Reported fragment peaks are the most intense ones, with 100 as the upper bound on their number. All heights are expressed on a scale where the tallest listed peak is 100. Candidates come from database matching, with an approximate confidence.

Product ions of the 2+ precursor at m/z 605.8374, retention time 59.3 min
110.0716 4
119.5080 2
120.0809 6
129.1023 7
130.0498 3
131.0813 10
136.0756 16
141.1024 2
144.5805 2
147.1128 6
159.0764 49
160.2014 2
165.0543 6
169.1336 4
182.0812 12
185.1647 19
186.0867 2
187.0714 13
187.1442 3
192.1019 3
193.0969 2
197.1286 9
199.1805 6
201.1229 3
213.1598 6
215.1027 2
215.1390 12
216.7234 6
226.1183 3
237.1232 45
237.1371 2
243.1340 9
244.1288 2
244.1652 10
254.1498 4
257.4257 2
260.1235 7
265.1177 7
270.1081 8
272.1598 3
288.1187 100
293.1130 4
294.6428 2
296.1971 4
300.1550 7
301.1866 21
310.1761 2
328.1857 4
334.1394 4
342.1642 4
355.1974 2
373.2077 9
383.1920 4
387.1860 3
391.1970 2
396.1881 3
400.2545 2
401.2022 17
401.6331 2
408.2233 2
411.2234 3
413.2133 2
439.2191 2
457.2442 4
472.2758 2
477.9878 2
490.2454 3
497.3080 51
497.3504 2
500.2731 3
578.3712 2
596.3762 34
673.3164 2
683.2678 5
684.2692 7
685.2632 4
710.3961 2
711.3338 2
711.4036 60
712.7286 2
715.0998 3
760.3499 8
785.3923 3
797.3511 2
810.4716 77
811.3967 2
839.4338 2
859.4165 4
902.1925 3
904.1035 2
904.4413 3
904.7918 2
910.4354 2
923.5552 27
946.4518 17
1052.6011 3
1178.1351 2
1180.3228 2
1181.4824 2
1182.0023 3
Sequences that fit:
1. TGEIVDVPVGPK - very high
Mods: none
Formula: C54H91N13O18
Mass error: -0.2 ppm
Share of listed intensity explained: 68%
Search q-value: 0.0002
Protein: ATP synthase subunit alpha (A0A0F7SX45)
Residues: 125-136
Taxon: Phaffia rhodozyma
Interpreted peaks:
y1-H2O: 129.1023
a2: 131.0813
y1: 147.1128
b2: 159.0764
int VP-CO: 169.1336
int IV-CO: 185.1647
int GE: 187.0714
int VP: 197.1286
int IV: 213.1598
int VD: 215.1027
int EI-CO: 215.1390
int EI: 243.1340
y2: 244.1652
int PVG: 254.1498
a3: 260.1235
b3-H2O: 270.1081
b3: 288.1187
int VPV: 296.1971
int GEI: 300.1550
y3: 301.1866
int IVD: 328.1857
a4: 373.2077
b4-H2O: 383.1920
y4: 400.2545
b4: 401.2022
int VDVP: 411.2234
a5: 472.2758
y5: 497.3080
b5: 500.2731
y6: 596.3762
y7: 711.4036
y8: 810.4716
y9: 923.5552
y10: 1052.6011

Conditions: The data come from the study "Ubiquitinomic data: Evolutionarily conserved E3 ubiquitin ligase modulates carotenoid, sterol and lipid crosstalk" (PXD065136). The material is from Phaffia rhodozyma. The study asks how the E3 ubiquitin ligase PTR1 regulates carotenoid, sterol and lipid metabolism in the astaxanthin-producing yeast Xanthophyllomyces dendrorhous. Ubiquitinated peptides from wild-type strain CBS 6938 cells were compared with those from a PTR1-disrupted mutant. Recorded for this sample: strain: CBS 6938; genotype: wild type; material: cells; time: 12 h culture; extract: K-ε-GG ubiquitin remnant peptide enrichment. Peptides were produced with trypsin as the protease. MS/MS on Q Exactive HF-X, fragmentation by HCD.